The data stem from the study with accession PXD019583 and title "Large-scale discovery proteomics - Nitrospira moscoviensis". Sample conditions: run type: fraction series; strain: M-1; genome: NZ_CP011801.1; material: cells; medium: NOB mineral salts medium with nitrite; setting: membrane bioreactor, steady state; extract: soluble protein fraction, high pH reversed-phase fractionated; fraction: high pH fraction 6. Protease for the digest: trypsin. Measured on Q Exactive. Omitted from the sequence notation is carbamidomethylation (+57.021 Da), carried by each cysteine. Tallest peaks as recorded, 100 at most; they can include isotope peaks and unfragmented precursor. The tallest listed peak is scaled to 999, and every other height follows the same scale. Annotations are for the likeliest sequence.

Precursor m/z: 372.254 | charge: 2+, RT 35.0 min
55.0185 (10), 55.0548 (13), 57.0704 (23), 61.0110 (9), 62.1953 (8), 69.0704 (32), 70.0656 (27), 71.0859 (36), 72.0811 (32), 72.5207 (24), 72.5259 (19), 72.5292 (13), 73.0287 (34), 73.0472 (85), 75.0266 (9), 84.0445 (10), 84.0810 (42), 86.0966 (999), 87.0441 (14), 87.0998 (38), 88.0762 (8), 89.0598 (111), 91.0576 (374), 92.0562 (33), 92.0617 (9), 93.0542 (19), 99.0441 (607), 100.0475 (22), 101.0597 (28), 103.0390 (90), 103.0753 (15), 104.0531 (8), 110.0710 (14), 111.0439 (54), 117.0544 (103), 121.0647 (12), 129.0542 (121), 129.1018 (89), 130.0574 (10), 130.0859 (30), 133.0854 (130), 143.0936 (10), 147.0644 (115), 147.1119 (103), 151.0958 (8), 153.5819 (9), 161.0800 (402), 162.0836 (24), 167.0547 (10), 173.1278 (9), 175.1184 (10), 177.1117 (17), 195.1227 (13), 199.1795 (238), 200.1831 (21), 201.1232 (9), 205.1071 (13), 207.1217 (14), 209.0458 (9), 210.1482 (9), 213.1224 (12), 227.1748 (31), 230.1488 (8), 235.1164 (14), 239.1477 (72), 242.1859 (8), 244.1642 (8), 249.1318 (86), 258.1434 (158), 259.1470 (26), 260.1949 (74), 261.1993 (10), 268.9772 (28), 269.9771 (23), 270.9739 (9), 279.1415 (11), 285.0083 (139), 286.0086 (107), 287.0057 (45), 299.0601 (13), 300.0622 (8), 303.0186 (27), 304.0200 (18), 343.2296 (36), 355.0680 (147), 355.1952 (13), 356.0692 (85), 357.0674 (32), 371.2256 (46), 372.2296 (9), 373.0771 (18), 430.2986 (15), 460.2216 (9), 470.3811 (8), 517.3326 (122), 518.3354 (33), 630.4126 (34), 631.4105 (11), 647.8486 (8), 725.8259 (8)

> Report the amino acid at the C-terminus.
The residue is lysine (K).

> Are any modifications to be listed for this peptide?
Negative.

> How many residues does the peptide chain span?
7 amino acid residues.

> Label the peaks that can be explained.
147.11 y1 +K | 260.19 y2 +I | 430.30 y4 +GL | 517.33 y5 +S | 630.41 y6 +I | 227.17 b2 +II | 129.10 y1-H2O | 130.09 y1-NH3 | 242.19 y2-H2O | 199.18 a2 | 258.14 internal ISG | 371.23 internal ISGL | 84.08 imm(K-NH3) | 86.10 imm(L/I) | 87.10 imm(L/I) 13C | 200.18 a2 13C | 259.15 internal ISG 13C | 261.20 y2 13C | 372.23 internal ISGL 13C | 518.34 y5 13C | 631.41 y6 13C

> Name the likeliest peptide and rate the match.
IISGLIK
Probability: 95%

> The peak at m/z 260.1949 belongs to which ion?
m/z 260.1949, ion y2, the last 2 residues (IK), charge 1+.